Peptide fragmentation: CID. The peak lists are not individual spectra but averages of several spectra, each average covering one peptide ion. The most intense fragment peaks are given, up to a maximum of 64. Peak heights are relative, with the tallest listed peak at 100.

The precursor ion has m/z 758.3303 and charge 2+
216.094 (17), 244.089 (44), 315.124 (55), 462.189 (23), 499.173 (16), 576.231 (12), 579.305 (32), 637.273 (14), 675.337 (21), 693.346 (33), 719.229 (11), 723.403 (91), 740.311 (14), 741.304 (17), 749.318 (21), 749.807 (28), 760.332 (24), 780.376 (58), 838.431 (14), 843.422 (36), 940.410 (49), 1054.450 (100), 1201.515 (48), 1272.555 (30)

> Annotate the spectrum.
[(216.094, "a2"), (244.089, "b2"), (315.124, "b3"), (462.189, "b4"), (576.231, "b5"), (579.305, "y5"), (675.337, "y6-H2O"), (693.346, "y6"), (719.229, "b6-NH3"), (749.318, "parent-H2O^2+"), (749.807, "parent-NH3^2+"), (780.376, "y7"), (940.410, "y8"), (1054.450, "y9"), (1201.515, "y10"), (1272.555, "y11")]

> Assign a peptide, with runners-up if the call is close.
1) NEAFNC[Carbamidomethyl]SNGDLFK (prob. 99%)

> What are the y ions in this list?
y5, y6, y7, y8, y9, y10 and y11.

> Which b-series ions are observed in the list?
b2, b3, b4 and b5.